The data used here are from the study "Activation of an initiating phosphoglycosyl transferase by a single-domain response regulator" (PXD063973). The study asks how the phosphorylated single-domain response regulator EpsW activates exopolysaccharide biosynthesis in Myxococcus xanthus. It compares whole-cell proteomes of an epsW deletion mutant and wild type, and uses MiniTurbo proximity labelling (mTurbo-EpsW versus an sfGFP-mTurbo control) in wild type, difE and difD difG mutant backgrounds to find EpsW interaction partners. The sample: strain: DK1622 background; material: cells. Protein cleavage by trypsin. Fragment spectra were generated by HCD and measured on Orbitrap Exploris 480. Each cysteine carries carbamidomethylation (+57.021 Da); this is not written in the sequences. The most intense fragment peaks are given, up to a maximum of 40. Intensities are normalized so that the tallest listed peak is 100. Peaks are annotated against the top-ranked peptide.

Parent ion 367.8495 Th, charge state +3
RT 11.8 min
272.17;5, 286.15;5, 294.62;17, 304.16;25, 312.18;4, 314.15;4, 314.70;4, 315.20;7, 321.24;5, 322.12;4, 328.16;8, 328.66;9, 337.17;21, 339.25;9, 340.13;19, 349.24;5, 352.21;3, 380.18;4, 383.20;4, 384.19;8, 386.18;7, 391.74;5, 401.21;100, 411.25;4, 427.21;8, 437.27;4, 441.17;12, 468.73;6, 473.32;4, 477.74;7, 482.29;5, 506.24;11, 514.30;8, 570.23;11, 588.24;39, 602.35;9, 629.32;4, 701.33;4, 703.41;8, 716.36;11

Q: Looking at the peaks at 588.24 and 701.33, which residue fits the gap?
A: Gap 113.09: leucine or isoleucine (L/I), residue mass 113.08.

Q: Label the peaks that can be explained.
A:
304.16 → y2 +ER
401.21 → y3 +P
514.30 → y4 +L
629.32 → y5 +D
716.36 → y6 +S
427.21 → y7++ +H
477.74 → y8++ +T
386.18 → b3 +FTH
588.24 → b5 +SD
294.62 → b5++
701.33 → b6 +L
286.15 → y2-H2O
383.20 → y3-H2O
384.19 → y3-NH3
468.73 → y8-H2O++
570.23 → b5-H2O
322.12 → internal HSD-H2O
340.13 → internal HSD
441.17 → internal THSD

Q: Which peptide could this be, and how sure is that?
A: FTHSDLPER - 99%

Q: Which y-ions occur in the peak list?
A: y2, y3, y4, y5, y6, y7 and y8.